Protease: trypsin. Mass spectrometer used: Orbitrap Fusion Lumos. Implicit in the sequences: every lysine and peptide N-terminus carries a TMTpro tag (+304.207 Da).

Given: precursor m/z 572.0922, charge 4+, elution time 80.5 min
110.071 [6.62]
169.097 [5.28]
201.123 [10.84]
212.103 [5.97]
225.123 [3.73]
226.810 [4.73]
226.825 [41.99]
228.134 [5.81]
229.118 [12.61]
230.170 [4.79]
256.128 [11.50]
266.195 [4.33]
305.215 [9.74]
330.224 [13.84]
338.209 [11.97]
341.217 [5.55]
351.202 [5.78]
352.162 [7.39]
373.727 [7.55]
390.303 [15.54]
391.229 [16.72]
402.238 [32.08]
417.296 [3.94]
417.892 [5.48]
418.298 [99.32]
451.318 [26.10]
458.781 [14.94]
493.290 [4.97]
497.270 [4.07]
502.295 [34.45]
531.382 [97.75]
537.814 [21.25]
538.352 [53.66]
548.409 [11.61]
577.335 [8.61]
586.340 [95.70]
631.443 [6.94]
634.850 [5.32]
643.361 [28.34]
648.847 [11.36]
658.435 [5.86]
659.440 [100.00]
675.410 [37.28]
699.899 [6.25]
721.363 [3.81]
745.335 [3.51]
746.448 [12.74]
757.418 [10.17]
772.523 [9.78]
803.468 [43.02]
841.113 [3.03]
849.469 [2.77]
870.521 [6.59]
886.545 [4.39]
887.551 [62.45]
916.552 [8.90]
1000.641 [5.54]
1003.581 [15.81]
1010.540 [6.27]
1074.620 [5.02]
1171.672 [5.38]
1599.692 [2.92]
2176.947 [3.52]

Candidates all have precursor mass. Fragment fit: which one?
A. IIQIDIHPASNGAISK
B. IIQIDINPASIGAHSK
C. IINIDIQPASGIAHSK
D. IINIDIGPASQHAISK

Answer: B

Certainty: 99%
Ion assignments: y1 at 451.318; y2 at 538.352; y3 at 675.410; y3^2 at 338.209; y4 at 746.448; y4^2 at 373.727; y5 at 803.468; y5^2 at 402.238; y6 at 916.552; y6^2 at 458.781; y7 at 1003.581; y7^2 at 502.295; y8 at 1074.620; y8^2 at 537.814; y9 at 1171.672; y9^2 at 586.340; y9^3 at 391.229; y10^2 at 643.361; y11^2 at 699.899; y12^2 at 757.418; b1 at 418.298; b2 at 531.382; b3 at 659.440; b4 at 772.523; b5 at 887.551; b6 at 1000.641; y7-H2O^2 at 493.290; y9-H2O^2 at 577.335; y10-NH3^2 at 634.850; b5-NH3 at 870.521; a1 at 390.303; a3 at 631.443; internal PA at 169.097; internal SI at 201.123; internal NP at 212.103; internal IN at 228.134; internal ID at 229.118; internal PAS at 256.128; internal PASIGA at 497.270; imm H at 110.071; whole tag at 305.215